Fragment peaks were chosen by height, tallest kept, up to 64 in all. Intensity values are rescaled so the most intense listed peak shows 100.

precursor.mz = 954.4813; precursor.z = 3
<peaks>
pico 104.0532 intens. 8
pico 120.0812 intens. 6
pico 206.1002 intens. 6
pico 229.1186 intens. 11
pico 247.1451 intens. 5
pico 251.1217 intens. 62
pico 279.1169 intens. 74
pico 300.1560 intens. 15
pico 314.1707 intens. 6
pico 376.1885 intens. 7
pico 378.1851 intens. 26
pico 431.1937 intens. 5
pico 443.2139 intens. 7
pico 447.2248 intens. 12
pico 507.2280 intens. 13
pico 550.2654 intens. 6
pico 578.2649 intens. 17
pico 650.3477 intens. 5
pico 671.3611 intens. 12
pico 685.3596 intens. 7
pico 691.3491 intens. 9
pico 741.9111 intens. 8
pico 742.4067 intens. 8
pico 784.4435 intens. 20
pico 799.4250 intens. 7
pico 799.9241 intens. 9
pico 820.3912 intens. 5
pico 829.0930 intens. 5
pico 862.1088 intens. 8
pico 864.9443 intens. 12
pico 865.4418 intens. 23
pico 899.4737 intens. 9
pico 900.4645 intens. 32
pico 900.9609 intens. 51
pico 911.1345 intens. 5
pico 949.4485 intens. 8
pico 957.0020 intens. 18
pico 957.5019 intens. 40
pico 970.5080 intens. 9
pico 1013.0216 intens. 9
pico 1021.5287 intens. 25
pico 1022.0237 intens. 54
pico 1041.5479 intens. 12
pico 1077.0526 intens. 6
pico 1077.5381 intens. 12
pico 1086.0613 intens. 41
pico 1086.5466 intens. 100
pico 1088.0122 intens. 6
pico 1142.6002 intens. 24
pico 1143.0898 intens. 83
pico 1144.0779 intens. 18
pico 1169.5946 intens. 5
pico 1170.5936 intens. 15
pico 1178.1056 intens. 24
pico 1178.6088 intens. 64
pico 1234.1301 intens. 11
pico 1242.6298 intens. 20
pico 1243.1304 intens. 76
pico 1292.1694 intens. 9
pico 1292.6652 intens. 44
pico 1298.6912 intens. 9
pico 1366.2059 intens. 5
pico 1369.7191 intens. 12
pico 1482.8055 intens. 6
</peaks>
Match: MFVEALEEIAMDIAKEAADLSKH(ox)AGR
Confidence: 99%
Modifications: oxidation on H23 | Calculated monoisotopic mass: 2860.4099 Da | Matched intensity: 71% | Bonds covered: 19 of 25 | Order not shown by the fragments: M1-F2, S21-R26
Peak annotations: 279.1169 (b2), 1178.6088 (y22++ iso1), 251.1217 (a2), 1022.0237 (y19++ iso1), 900.9609 (y17++ iso1), 1086.0613 (y20++), 957.5019 (y18++ iso1), 900.4645 (y17++), 378.1851 (b3), 1021.5287 (y19++), 1178.1056 (y22++), 1142.6002 (y21++), 865.4418 (y16++ iso1), 784.4435 (y7), 1242.6298 (y23++), 957.0020 (y18++), 578.2649 (b5), 1170.5936 (y11), 300.1560 (internal VEA), 507.2280 (b4), 864.9443 (y16++), 1041.5479 (y10), 447.2248 (internal FVEA), 1077.5381 (y20-NH3++), 1369.7191 (y13), 671.3611 (y6), 1234.1301 (y23-NH3++), 229.1186 (internal VE), 1013.0216 (y19-NH3++), 1298.6912 (y12), 899.4737 (y8), 799.9241 (y15++ iso1), 970.5080 (y9), 1292.1694 (y24++), 691.3491 (b6), 949.4485 (b8), 742.4067 (y14++ iso1), 741.9111 (y14++), 104.0532 (imm M), 376.1885 (internal FVE), 685.3596 (y13++), 443.2139 (internal EALE), 799.4250 (y15++), 314.1707 (internal EAL), 1482.8055 (y14), 120.0812 (imm F), 1077.0526 (y20-H2O++), 820.3912 (b7), 1169.5946 (y22-NH3++), 247.1451 (internal FV)

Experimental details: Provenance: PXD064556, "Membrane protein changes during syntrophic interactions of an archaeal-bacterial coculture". Organisms in this study: Nitratidesulfovibrio vulgaris str. Hildenborough and Methanococcus maripaludis S2. Recorded for this sample: treatment: monoculture; material: whole cells; medium: CCMA medium, anaerobic, 37 °C; time: stationary phase. Digestion was done with trypsin. Acquisition details: instrument Orbitrap Exploris 480, fragmentation HCD.